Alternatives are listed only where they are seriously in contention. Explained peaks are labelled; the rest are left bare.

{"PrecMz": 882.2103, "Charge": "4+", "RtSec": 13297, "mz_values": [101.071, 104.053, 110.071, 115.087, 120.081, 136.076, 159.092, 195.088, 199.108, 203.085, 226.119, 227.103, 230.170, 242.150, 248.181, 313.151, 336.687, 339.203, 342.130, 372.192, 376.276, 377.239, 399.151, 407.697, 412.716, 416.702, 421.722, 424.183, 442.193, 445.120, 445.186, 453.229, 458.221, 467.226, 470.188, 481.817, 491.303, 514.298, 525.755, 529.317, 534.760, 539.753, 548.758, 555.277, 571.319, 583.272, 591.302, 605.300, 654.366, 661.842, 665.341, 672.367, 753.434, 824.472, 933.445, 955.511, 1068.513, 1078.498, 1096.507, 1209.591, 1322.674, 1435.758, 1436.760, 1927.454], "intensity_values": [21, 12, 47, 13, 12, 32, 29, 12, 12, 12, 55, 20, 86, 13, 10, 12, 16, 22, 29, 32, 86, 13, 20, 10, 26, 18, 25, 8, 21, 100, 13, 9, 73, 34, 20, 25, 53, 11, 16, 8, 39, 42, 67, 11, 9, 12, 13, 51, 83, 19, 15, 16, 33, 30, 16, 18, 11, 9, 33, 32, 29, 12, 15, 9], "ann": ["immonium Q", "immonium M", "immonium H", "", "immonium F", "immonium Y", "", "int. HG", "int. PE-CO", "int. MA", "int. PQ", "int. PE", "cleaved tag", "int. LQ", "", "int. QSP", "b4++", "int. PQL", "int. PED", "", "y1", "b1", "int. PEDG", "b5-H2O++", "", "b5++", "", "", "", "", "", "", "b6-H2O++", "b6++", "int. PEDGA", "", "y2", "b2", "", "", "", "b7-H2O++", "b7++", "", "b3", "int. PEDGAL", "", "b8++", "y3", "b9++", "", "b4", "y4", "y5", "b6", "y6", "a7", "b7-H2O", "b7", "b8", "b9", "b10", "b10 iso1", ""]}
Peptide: [+229.1629]-FHGTC[+57.0215]TYILLQSPQLPEDGALMAVYDK[+229.1629] - near certain, 99%
Mods: a TMT 6/10/11-plex tag on the N-terminus, carbamidomethylation on C5 and a TMT 6/10/11-plex tag on K27 | Theoretical neutral mass: 3524.8089 Da | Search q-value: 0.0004 | Source protein: Mucin-6 (MUC6, Q6W4X9) | Organism: Homo sapiens | Residues whose order the peaks leave open: Q11-L21

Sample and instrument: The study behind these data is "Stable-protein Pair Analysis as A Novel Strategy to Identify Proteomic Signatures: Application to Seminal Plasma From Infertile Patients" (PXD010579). The specimen is from Homo sapiens. The sample: material: seminal plasma. Protein digestion was performed with trypsin. How were the spectra acquired? On LTQ Orbitrap Velos, using HCD.